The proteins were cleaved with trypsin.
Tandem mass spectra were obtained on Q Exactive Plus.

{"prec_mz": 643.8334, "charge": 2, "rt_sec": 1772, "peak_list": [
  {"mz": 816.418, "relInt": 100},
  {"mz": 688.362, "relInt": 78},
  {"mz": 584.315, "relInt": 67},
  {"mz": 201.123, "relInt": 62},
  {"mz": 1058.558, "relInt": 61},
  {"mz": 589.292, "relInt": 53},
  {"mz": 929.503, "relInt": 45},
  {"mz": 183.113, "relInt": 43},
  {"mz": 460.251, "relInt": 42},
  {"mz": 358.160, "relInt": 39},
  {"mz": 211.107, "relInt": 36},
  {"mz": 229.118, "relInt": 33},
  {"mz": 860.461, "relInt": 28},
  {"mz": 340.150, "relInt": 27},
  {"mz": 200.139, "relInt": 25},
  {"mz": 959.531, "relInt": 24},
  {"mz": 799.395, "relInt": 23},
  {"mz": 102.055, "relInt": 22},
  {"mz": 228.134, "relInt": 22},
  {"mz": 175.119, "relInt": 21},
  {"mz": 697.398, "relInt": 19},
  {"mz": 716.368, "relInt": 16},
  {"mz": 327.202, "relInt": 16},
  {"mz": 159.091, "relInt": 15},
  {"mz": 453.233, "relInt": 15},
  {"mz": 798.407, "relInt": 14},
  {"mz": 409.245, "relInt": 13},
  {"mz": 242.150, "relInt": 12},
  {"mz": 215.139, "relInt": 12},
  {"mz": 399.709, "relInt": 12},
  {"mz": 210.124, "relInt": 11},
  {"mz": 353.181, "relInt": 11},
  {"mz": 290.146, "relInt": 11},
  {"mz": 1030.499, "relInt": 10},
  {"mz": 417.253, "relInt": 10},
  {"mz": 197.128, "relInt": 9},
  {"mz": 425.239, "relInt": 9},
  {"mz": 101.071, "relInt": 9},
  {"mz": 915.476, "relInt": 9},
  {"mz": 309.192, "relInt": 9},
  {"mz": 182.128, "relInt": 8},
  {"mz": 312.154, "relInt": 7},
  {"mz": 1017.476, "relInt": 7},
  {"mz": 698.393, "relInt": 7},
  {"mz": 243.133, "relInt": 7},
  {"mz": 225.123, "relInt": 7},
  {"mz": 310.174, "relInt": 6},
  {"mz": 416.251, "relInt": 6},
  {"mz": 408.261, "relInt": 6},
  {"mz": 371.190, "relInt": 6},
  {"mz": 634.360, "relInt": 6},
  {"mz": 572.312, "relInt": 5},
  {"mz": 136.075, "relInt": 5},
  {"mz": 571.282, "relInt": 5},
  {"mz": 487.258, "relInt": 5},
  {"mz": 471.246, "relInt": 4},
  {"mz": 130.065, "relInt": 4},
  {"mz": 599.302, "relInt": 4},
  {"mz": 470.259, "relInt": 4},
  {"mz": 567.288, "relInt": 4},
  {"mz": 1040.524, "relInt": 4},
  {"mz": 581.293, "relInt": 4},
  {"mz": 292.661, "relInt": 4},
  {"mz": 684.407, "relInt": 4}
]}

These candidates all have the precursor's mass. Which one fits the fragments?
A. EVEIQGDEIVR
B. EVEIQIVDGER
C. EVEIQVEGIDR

EVEIQVEGIDR, candidate C.

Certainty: almost certain, 99%
Explained peaks: 175.119 is y1, 290.146 is y2, 460.251 is y4, 589.292 is y5, 688.362 is y6, 816.418 is y7, 929.503 is y8, 229.118 is b2, 358.160 is b3, 471.246 is b4, 599.302 is b5, 571.282 is y5-H2O, 798.407 is y7-H2O, 799.395 is y7-NH3, 399.709 is y7-H2O^2, 211.107 is b2-H2O, 340.150 is b3-H2O, 453.233 is b4-H2O, 581.293 is b5-H2O, 102.055 is a1, 201.123 is a2, 200.139 is internal QV-CO, 215.139 is internal EI-CO, 225.123 is internal EI-H2O, 228.134 is internal QV, 242.150 is internal IQ, 243.133 is internal EI, 353.181 is internal EIQ-H2O, 371.190 is internal EIQ, 470.259 is internal VEIQ, 101.071 is Q immonium